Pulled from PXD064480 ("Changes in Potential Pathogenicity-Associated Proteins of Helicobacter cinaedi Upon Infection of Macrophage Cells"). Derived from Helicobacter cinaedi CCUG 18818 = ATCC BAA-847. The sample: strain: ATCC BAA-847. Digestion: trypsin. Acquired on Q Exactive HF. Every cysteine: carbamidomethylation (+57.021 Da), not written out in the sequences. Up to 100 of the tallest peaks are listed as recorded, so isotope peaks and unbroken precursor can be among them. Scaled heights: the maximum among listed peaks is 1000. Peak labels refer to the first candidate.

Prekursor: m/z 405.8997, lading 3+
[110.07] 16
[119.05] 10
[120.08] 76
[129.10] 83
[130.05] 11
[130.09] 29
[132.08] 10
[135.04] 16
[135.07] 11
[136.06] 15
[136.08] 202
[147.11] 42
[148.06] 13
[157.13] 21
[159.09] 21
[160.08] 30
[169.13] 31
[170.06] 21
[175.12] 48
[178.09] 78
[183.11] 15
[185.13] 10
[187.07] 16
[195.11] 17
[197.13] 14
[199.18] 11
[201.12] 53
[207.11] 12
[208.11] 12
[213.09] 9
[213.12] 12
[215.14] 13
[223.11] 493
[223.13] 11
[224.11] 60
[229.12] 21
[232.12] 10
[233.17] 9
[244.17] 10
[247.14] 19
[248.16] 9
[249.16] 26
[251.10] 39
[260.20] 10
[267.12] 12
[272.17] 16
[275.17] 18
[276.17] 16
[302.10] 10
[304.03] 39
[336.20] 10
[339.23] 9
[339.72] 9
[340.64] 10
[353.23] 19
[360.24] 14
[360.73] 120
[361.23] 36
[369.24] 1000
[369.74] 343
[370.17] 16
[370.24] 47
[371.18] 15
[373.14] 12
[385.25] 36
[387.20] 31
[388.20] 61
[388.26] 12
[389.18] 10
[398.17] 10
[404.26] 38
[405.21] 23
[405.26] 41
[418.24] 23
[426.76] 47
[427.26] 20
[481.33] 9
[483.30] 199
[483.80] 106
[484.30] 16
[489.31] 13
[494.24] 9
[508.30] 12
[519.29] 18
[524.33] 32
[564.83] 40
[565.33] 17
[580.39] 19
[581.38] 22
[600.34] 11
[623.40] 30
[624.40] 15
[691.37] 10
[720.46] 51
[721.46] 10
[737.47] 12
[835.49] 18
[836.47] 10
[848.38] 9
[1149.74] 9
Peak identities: y1 +R = 175.12, y2 +P = 272.17, y3 +L = 385.25, y6 +PVR = 737.47, y6²⁺ = 369.24, y7²⁺ +D = 426.76, y8²⁺ +I = 483.30, y9²⁺ +Y = 564.83, b2 +SY = 251.10, y4-NH3 = 524.33, y5-NH3 = 623.40, y6-NH3 = 720.46, y6-NH3²⁺ = 360.73, y7-NH3 = 835.49, y7-NH3²⁺ = 418.24, a2 = 223.11, internal PV-CO = 169.13, internal PV = 197.13, internal ID-CO = 201.12, internal DP = 213.09, internal ID = 229.12, internal PVR = 353.23, imm Y = 136.08, a2 isotope = 224.11, y6-NH3²⁺ isotope = 361.23, y6²⁺ isotope = 369.74, y6²⁺ 2nd isotope = 370.24, y7²⁺ isotope = 427.26, y8²⁺ isotope = 483.80, y8²⁺ 2nd isotope = 484.30, y5-NH3 isotope = 624.40, y6-NH3 isotope = 721.46
Interpretation: SYIDPVRLPR - almost certain
Chemical formula: C55H90N16O15
Calculated monoisotopic mass: 1214.6772 Da
Matched intensity: 71%
Bond coverage: 7 of 9
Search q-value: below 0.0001
Source protein: C4-dicarboxylate transporter DcuA (HCBAA847_2141, A0AAI8QHT3)
Protein positions: 389-398